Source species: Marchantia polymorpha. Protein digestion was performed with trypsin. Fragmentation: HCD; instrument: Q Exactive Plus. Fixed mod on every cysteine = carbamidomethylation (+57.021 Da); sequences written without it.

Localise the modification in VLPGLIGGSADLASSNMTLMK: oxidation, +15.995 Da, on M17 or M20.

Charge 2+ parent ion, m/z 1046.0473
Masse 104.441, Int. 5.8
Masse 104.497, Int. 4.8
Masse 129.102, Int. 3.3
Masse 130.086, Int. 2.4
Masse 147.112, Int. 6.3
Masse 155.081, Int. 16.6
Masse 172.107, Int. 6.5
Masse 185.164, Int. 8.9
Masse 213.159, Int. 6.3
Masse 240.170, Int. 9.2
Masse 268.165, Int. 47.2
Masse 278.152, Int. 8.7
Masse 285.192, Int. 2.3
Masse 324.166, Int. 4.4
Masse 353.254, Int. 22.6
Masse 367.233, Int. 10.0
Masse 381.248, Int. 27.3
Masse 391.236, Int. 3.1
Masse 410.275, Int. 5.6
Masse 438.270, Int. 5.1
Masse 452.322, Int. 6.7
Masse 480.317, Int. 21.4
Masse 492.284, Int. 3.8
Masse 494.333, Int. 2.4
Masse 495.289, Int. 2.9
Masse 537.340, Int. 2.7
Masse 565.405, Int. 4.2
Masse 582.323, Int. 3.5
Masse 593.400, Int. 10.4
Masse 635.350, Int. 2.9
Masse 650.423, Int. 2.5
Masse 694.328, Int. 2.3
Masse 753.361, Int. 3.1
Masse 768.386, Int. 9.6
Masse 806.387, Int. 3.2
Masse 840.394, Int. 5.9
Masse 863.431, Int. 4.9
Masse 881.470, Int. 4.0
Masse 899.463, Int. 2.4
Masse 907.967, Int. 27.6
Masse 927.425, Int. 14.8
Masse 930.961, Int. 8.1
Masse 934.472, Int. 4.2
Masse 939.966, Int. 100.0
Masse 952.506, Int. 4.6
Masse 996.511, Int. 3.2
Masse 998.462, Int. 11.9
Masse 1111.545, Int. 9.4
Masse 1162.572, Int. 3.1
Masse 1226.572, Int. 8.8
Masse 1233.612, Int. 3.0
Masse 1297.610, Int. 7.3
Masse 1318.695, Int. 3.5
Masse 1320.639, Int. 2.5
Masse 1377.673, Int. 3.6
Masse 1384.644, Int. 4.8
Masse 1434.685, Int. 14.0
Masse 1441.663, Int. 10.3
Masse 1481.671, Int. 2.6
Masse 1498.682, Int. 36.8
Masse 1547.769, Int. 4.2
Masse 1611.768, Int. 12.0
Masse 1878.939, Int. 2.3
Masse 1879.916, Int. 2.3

site: M17 | peptide: VLPGLIGGSADLASSNM[Oxidation]TLMK. Evidence: y2 at 278.152, y3 at 391.236 and y4 at 492.284. Fits M17. Does not fit M20.

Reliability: 0.99
Peak annotations: 939.966 (y19^2), 268.165 (LPG internal), 1498.682 (y15), 907.967 (y19-CH4SO^2), 381.248 (LPGL internal), 480.317 (b5), 155.081 (PG internal), 927.425 (y8), 1434.685 (y15-CH4SO), 1611.768 (y16), 998.462 (y9), 593.400 (b6), 1441.663 (y14), 367.233 (b4), 1111.545 (y10), 185.164 (a2), 1226.572 (y11), 278.152 (y2), 930.961 (y19-H2O^2), 1297.610 (y12), 452.322 (a5), 213.159 (b2), 147.112 (y1), 840.394 (y7), 438.270 (PGLIG internal), 863.431 (y8-CH4SO), 1384.644 (y13), 565.405 (a6), 1547.769 (y16-CH4SO), 492.284 (y4), 1377.673 (y14-CH4SO), 129.102 (y1-H2O), 996.511 (y20^2), 806.387 (y16^2), 753.361 (y6), 1162.572 (y11-CH4SO), 391.236 (y3), 1233.612 (y12-CH4SO), 495.289 (PGLIGG internal), 650.423 (b7), 1320.639 (y13-CH4SO), 130.086 (y1-NH3), 1878.939 (y19)